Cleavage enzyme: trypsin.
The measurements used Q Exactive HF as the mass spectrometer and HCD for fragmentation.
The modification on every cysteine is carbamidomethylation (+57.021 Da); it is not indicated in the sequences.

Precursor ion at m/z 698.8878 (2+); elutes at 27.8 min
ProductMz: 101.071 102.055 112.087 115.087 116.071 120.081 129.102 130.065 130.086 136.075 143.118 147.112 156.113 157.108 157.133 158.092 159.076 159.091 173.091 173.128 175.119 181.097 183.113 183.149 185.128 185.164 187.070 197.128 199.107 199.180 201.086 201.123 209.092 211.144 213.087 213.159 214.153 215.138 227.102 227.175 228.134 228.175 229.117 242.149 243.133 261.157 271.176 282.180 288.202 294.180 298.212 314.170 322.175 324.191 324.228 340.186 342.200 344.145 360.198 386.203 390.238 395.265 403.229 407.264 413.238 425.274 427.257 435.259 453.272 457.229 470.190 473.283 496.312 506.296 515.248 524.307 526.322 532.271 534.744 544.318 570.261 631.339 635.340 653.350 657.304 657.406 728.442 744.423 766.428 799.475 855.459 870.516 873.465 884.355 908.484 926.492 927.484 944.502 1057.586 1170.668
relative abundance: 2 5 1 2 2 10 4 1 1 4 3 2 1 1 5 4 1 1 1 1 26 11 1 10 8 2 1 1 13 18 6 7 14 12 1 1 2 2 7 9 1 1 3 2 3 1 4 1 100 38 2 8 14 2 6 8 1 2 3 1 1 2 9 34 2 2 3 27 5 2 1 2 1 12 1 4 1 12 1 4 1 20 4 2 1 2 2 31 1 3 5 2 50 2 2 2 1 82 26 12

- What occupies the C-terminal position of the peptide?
  R (arginine).

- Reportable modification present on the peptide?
  No, none to report.

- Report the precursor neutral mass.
  Mass (neutral) 1395.761 Da, computed as (m/z − 1.00728) × 2.

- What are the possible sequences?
    EPLLAELVEDIR (99%)

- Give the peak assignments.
  - y2, 288.202
- y8, 944.502
- y7, 873.465
- y6, 744.423
- b4-H2O, 435.259
- y1, 175.119
- y9, 1057.586
- y5, 631.339
- internal LL-CO, 199.180
- b3-H2O, 322.175
- b2-H2O, 209.092
- a2, 199.107
- b5-H2O, 506.296
- y4, 532.271
- y10, 1170.668
- internal PL, 211.144
- internal PL-CO, 183.149
- y3, 403.229
- internal LL, 227.175
- internal LAE, 314.170
- b3, 340.186
- internal LA, 185.128
- internal VE-CO, 201.123
- b2, 227.102
- internal PLL, 324.228
- internal AE, 201.086
- y7-H2O, 855.459
- internal LA-CO, 157.133
- b4, 453.272
- a1, 102.055
- y1-NH3, 158.092
- y2-NH3, 271.176
- b6-H2O, 635.340
- b5, 524.307
- internal VE, 229.117
- internal EL, 243.133
- internal LLAE, 427.257
- internal LLA, 298.212
- internal AELV, 413.238
- a4, 425.274
- internal PLLA, 395.265
- internal EL-CO, 215.138
- internal LV-CO, 185.164
- b6, 653.350
- y8-H2O, 926.492
- internal LVED, 457.229
- internal VED, 344.145
- internal ELV-H2O, 324.191
- internal LV, 213.159
- internal ELV, 342.200
- internal AE-CO, 173.091
- y4-NH3, 515.248
- y3-NH3, 386.203
- y8-NH3, 927.484
- y1-H2O, 157.108
- b7, 766.428
- a5, 496.312
- R-NH3 immonium, 112.087